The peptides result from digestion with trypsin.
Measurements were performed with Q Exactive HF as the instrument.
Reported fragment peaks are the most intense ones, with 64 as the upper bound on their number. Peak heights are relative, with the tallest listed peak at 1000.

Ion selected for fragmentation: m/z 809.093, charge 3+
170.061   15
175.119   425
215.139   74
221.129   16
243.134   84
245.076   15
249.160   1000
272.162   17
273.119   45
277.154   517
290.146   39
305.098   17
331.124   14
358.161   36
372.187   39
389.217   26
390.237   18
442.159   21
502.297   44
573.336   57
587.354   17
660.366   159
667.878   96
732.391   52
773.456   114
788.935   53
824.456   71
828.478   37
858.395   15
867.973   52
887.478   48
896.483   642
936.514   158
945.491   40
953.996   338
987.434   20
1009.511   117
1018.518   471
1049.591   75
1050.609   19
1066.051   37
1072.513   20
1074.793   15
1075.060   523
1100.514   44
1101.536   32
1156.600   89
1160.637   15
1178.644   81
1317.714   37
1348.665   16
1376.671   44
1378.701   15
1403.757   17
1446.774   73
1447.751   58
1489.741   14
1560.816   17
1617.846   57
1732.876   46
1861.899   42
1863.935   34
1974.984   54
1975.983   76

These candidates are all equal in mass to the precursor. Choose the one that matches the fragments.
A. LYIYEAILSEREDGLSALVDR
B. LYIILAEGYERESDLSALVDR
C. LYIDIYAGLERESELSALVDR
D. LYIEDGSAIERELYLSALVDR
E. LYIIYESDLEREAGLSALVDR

Answer: D
For the b and y ions, the match counts are 13 for A, 12 for B, 12 for C, 24 for D and 12 for E.

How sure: 0.99
Explained peaks: 175.12: y1, 215.14: IE-CO internal, 243.13: IE internal, 245.08: ED internal, 249.16: a2, 272.16: SAI internal, 273.12: y2-NH3, 277.15: b2, 290.15: y2, 331.12: DGSA internal, 358.16: IED internal, 372.19: y3-NH3, 389.22: y3, 390.24: b3, 502.30: y4, 573.34: y5, 660.37: y6, 667.88: y11²⁺, 732.39: y12²⁺, 773.46: y7, 788.94: y13²⁺, 824.46: y14²⁺, 867.97: y15²⁺, 887.48: y16-H2O²⁺, 896.48: y16²⁺, 936.51: y8, 945.49: y17-NH3²⁺, 954.00: y17²⁺, 1009.51: y18-H2O²⁺, 1018.52: y18²⁺, 1049.59: y9, 1066.05: y19-H2O²⁺, 1075.06: y19²⁺, 1156.60: y20²⁺, 1160.64: y10-H2O, 1178.64: y10, 1317.71: y11-NH3, 1348.67: a12, 1376.67: b12, 1489.74: b13